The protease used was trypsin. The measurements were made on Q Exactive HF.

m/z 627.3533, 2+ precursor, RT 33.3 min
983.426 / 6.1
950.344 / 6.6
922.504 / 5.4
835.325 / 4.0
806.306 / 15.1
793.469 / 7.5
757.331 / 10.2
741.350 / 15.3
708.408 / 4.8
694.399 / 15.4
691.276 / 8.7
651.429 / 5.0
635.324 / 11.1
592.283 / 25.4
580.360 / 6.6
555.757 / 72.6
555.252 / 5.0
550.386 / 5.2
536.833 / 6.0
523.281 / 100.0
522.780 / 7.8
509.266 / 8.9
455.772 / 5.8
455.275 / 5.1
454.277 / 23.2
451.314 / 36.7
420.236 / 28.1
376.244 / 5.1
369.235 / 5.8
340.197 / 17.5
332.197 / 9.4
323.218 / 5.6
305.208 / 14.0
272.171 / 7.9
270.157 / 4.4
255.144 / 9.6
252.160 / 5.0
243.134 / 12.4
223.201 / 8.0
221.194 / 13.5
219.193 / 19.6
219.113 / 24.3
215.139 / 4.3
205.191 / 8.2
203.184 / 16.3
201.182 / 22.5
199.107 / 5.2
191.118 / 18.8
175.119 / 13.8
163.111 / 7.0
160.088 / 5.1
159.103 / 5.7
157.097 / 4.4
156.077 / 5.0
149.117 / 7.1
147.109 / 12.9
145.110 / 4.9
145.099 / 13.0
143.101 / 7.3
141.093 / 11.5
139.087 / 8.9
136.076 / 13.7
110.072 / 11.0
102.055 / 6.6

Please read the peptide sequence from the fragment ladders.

Converting the precursor at m/z 627.3533 (2+) to neutral mass gives 1252.692 Da.

y series, read from the C-terminus, starting from water plus a proton (19.018):
y1 451.314: +432.296 = K(+304.21)
y2 580.360: +129.046 = E
y3 694.399: +114.039 = N
y4 793.469: +99.070 = V
y5 922.504: +129.035 = E
Gap from the last y ion to MH+: 331.20 = a gap (residues unknown)

Take a proton (1.007) as the start and read the b series from the N-terminus:
b2 219.113: +218.106 = a mass that would fit A + F
b3 332.197: +113.084 = L/I

That gives (218.106 Da)LEVNEK[iTRAQ8plex]; these steps do not settle the rest. L stands for leucine or isoleucine, which have the same mass.

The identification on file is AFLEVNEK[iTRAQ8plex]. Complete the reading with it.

218.106: AF, 218.106 by calculation
Peptide mass: 1252.697 Da (calculated).

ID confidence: 99%
Identified fragments: 102.055: immonium E | 191.118: a2 | 219.113: b2 | 332.197: b3 | 451.314: y1 | 580.360: y2 | 694.399: y3 | 793.469: y4 | 922.504: y5